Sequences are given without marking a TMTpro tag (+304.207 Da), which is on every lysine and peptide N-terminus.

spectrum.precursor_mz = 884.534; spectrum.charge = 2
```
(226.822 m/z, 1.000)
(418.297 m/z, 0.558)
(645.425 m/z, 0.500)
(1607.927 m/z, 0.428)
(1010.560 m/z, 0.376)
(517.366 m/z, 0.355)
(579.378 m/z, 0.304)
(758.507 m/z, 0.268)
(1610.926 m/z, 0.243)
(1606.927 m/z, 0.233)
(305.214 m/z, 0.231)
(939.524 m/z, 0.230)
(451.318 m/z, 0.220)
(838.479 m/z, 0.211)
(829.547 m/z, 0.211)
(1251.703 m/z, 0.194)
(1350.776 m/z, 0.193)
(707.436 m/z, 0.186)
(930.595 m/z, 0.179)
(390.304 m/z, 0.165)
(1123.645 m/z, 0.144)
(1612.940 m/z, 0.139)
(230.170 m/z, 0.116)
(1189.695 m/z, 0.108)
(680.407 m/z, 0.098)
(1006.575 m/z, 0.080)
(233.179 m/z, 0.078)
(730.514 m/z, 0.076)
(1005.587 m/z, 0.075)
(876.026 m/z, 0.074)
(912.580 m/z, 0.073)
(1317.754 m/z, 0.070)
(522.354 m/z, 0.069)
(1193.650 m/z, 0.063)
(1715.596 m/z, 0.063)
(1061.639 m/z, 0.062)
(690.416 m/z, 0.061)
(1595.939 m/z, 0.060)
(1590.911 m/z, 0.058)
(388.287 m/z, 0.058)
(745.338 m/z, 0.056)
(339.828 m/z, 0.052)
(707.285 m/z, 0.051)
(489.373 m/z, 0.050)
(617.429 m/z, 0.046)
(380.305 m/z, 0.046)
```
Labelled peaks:
* 305.214 = cleaved tag
* 390.304 = a1
* 418.297 = b1
* 451.318 = y1
* 489.373 = a2
* 517.366 = b2
* 522.354 = y2
* 579.378 = y3
* 617.429 = a3
* 645.425 = b3
* 690.416 = y4-NH3
* 707.436 = y4
* 730.514 = a4
* 758.507 = b4
* 829.547 = b5
* 838.479 = y5
* 876.026 = parent-NH3(2+)
* 912.580 = b6-H2O
* 930.595 = b6
* 939.524 = y6
* 1010.560 = y7
* 1061.639 = b7
* 1123.645 = y8
* 1189.695 = b8
* 1251.703 = y9
* 1317.754 = b10
* 1350.776 = y10
Sequence: LVQIATMQGAK
How sure: very strong
Modified residues: only the fixed ones; Formula: C66[13C]14H140N16[15N]4O21S; Calculated mass: 1767.0574 Da; Matched intensity: 64%; Order taken from the database: none

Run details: The origin of the sample is Bdellovibrio bacteriovorus HD100. The sample: strain: HD100 and K-12 MG1655; material: cell pellet; genotype: wild type; medium: Ca/HEPES buffer. The peptides come from proteins digested with trypsin. The mass spectrometer was Orbitrap Fusion Lumos.